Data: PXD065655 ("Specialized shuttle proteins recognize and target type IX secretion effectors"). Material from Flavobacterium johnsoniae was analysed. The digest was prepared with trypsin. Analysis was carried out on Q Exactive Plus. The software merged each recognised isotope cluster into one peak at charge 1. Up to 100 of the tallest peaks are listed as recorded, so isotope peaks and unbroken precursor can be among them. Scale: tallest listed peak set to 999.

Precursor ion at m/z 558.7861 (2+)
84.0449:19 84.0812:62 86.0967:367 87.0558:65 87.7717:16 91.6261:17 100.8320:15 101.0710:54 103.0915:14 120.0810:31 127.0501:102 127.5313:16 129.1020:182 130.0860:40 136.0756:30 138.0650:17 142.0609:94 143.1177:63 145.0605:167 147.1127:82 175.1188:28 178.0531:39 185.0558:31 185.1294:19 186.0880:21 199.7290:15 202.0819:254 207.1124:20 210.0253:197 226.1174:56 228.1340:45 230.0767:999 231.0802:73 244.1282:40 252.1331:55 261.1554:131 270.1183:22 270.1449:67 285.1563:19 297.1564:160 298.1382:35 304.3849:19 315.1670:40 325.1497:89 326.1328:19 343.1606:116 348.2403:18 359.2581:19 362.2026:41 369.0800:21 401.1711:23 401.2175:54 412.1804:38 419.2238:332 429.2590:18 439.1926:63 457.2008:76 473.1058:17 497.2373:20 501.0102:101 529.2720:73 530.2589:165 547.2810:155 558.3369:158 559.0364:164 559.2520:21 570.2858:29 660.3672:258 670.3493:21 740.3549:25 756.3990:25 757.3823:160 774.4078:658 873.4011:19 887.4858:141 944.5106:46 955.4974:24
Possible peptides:
1. D(+57.02)GLNLQGTNK | 65%
2. (+57.02)-DGLNLQGTNK | 25%
Positional isomers that this scan does not fully resolve.
Protein match: YceI-like domain-containing protein (SAMN05444388_101123, A0A1M5FVS6)
Protein positions: 146-155
Species: Flavobacterium johnsoniae
Peak identities (top candidate):
mz,ion
230.0767,b2+
774.4078,y7+
86.0967,immonium L/I
419.2238,y4+
660.3672,y6+
202.0819,a2+
129.1020,y1-H2O+
145.0605,a1+
530.2589,y5-NH3+
757.3823,y7-NH3+
547.2810,y5+
887.4858,y8+
261.1554,y2+
343.1606,b3+
325.1497,b3-H2O+
147.1127,y1+
457.2008,b4+
529.2720,y5-H2O+
231.0802,b2+ M+1
87.0558,immonium N
439.1926,b4-H2O+
84.0812,immonium K-NH3
401.2175,y4-H2O+
101.0710,immonium Q
944.5106,y9+
228.1340,internal LN
362.2026,y3+
244.1282,y2-NH3+
315.1670,a3+
130.0860,y1-NH3+
570.2858,b5+
756.3990,y7-H2O+
186.0880,internal QG
285.1563,internal GLN
84.0449,immonium Q-NH3